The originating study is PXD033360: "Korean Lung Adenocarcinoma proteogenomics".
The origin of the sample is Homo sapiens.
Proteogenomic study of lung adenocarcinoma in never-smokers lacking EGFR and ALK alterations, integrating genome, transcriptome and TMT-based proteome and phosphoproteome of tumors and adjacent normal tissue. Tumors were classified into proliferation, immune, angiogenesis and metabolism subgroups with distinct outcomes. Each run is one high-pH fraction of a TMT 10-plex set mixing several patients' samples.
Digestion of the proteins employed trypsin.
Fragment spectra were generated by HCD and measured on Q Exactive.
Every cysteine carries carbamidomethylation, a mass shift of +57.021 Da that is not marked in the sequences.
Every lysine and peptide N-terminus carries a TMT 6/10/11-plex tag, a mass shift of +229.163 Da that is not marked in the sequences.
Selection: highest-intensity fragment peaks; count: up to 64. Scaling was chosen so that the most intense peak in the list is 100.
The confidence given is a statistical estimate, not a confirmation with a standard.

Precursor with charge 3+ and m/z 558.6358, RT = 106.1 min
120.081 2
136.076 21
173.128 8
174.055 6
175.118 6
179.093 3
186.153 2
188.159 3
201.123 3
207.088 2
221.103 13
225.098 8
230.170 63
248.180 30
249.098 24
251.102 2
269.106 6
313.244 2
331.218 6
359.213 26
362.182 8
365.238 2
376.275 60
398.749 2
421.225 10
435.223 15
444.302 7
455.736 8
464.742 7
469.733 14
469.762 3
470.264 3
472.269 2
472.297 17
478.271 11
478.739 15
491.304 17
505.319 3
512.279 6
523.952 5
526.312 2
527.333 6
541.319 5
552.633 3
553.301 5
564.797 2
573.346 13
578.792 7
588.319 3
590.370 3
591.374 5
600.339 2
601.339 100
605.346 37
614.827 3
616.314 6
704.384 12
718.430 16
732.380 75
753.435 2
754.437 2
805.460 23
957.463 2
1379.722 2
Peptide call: EIEMHSINDK
Probability correct: 99%
Monoisotopic mass: 1672.8860 Da | Share of listed intensity explained: 70% | Backbone bonds with an ion: 9 of 9 | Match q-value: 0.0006 | Protein match: 3-ketodihydrosphingosine reductase (KDSR, Q06136) | Residues: 75-84 | Species: Homo sapiens
Annotation:
120.081 2 ?
136.076 21 ?
173.128 8 internal-SI-28
174.055 6 ?
175.118 6 ?
179.093 3 ?
186.153 2 ?
188.159 3 ?
201.123 3 internal-SI
207.088 2 internal-HS-18
221.103 13 ?
225.098 8 internal-HS
230.170 63 tag ion
248.180 30 ?
249.098 24 ?
251.102 2 ?
269.106 6 internal-MH
313.244 2 ?
331.218 6 a1
359.213 26 b1
362.182 8 ?
365.238 2 ?
376.275 60 y1
398.749 2 ?
421.225 10 ?
435.223 15 b5^2
444.302 7 a2
455.736 8 ?
464.742 7 ?
469.733 14 b6-18^2
469.762 3 ?
470.264 3 ?
472.269 2 ?
472.297 17 b2
478.271 11 ?
478.739 15 b6^2
491.304 17 y2
505.319 3 ?
512.279 6 ?
523.952 5 ?
526.312 2 ?
527.333 6 ?
541.319 5 ?
552.633 3 prec-18^3
553.301 5 ?
564.797 2 ?
573.346 13 a3
578.792 7 ?
588.319 3 y3-17
590.370 3 ?
591.374 5 ?
600.339 2 ?
601.339 100 b3
605.346 37 y3
614.827 3 ?
616.314 6 ?
704.384 12 a4
718.430 16 y4
732.380 75 b4
753.435 2 ?
754.437 2 ?
805.460 23 y5
957.463 2 ?
1379.722 2 ?